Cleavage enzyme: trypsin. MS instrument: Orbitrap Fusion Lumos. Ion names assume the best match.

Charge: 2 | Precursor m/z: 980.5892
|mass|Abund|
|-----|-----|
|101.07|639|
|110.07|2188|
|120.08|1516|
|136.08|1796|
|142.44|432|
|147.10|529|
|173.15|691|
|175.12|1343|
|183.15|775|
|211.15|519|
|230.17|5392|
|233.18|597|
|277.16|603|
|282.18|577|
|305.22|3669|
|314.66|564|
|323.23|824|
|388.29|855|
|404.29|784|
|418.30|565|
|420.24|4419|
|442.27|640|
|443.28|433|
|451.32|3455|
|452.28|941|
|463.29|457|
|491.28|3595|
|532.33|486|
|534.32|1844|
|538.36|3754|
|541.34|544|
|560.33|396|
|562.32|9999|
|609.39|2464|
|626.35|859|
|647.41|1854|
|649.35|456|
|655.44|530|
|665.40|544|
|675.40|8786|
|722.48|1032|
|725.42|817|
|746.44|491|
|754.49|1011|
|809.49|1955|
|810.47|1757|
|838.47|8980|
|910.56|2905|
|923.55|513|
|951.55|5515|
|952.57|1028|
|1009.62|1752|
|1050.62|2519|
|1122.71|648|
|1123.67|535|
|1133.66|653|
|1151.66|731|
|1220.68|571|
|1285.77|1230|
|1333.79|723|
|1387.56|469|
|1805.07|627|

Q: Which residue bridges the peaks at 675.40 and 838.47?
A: The difference is 163.07, which corresponds to tyrosine (Y), residue mass 163.06.

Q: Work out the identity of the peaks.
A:
y1: 451.32
y2: 538.36
y3: 609.39
y4: 722.48
y6: 910.56
y7: 1009.62
y8: 1122.71
y9: 1285.77
b1: 420.24
b2: 491.28
b3: 562.32
b4: 675.40
b5: 838.47
b6: 951.55
b7: 1050.62
b8: 1151.66
b8-H2O: 1133.66
b9-H2O: 1220.68
b10-H2O: 1333.79
a2: 463.29
a3: 534.32
a4: 647.41
a5: 810.47
a8: 1123.67
imm(Y): 136.08
tag ion: 305.22

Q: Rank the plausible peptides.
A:
- [TMTpro]-DAAIYLVTSLASK[TMTpro] (0.99)

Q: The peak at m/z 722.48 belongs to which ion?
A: The m/z 722.48 peak is y4, meaning the last 4 residues (LASK), charge 1+.

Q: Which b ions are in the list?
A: b1, b2, b3, b4, b5, b6, b7 and b8.

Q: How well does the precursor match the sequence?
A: Taking 980.5842 as the calculated m/z, the error equals +5.1 ppm.

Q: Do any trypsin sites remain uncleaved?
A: No, none.